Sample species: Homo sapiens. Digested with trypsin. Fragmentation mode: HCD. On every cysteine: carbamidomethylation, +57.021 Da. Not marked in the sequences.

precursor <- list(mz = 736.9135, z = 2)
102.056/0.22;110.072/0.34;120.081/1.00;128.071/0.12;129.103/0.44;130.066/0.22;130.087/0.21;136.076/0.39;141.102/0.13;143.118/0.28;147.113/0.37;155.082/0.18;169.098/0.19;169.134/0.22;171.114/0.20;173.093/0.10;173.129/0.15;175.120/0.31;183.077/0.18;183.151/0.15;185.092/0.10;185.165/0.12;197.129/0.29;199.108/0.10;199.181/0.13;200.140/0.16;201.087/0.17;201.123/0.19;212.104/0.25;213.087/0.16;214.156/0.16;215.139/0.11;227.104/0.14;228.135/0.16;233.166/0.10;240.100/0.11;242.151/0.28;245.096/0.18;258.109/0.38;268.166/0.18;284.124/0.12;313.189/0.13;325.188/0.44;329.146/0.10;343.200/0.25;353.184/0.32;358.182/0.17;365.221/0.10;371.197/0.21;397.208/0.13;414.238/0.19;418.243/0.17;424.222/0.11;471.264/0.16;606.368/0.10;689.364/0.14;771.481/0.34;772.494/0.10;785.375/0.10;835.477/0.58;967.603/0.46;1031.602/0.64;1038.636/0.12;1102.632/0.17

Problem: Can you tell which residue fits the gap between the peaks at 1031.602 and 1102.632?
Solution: A gap of 71.030 fits alanine (A), residue mass 71.037.

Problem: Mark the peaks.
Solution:
mz,ion
147.113,y1 +K
365.221,y3 +FA
835.477,y7
418.243,y7 2+
1031.602,y9 +PV
1102.632,y10 +A
201.087,b2 +EA
258.109,b3 +G
371.197,b4 +L
129.103,y1-H2O
130.087,y1-NH3
200.140,y2-H2O
201.123,y2-NH3
771.481,y7-CH4SO
967.603,y9-CH4SO
1038.636,y10-CH4SO
183.077,b2-H2O
240.100,b3-H2O
353.184,b4-H2O
424.222,b5-H2O
102.056,a1
173.093,a2
343.200,a4
242.151,int AGL
268.166,int APV
313.189,int AGLA
358.182,int PM[Oxidation]I
471.264,int PM[Oxidation]II
120.081,Imm-F

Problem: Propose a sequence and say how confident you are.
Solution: EAGLAPVPM[Oxidation]IIFAK - 99%

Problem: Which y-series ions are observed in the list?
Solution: y1, y3, y7, y9 and y10.